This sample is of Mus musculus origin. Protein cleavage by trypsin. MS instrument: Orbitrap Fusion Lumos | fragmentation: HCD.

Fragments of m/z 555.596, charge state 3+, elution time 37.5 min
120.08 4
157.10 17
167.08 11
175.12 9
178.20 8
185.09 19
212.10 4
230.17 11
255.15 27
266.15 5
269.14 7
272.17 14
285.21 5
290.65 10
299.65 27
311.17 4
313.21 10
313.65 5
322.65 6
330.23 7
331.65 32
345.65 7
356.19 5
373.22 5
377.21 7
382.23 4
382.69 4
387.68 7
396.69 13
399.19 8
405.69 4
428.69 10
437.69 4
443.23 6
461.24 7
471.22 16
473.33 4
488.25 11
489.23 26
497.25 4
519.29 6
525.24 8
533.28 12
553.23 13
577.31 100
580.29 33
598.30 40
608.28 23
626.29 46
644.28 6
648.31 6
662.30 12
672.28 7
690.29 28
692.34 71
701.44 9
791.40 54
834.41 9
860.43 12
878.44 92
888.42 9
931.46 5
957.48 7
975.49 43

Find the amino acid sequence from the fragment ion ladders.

The precursor, m/z 555.596 with charge state 3+, has neutral mass 1663.766 Da.

y ions in order from the C-terminus, measured from water plus a proton (19.018):
y1 175.12: +156.10 = R
y2 272.17: +97.05 = P
y3 373.22: +101.05 = T
y5 577.31: +204.09 = a gap, perhaps F + G
y6 692.34: +115.03 = D
y7 791.40: +99.06 = V
y8 878.44: +87.04 = S
y9 975.49: +97.05 = P
What remains between the final y ion and the whole peptide (MH+)? 689.28 = residues not identified by this step

b ions read from the N-terminal end; the starting point is a proton (1.007):
b ion 553.23: +552.22 = residues not identified by this step
b ion 690.29: +137.06 = H

Combined: [552.22]HPSVD[204.09]TPR. These steps give only the mass of each gap.

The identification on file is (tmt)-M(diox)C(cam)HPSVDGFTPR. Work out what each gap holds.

(tmt)-M(diox)C(cam) weighs 552.224, for the gap of 552.22.
GF weighs 204.090, for the gap of 204.09.
Whole peptide: calculated 1663.765 Da, measured 1663.766.

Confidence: strong, 90%
Peak labels: 577.31 y5+, 878.44 y8+, 692.34 y6+, 791.40 y7+, 975.49 y9+, 690.29 b3+, 255.15 y2-NH3+, 185.09 internal PS, 157.10 internal PS-CO, 272.17 y2+, 553.23 b2+, 860.43 y8-H2O+, 662.30 a3+, 488.25 y9++, 167.08 internal PS-H2O, 230.17 cleaved tag, 428.69 b5-H2O++, 175.12 y1+, 525.24 a2+, 399.19 internal PSVD, 672.28 b3-H2O+, 957.48 y9-H2O+, 345.65 b3++, 356.19 y3-NH3+, 373.22 y3+, 120.08 F immonium, 437.69 b5++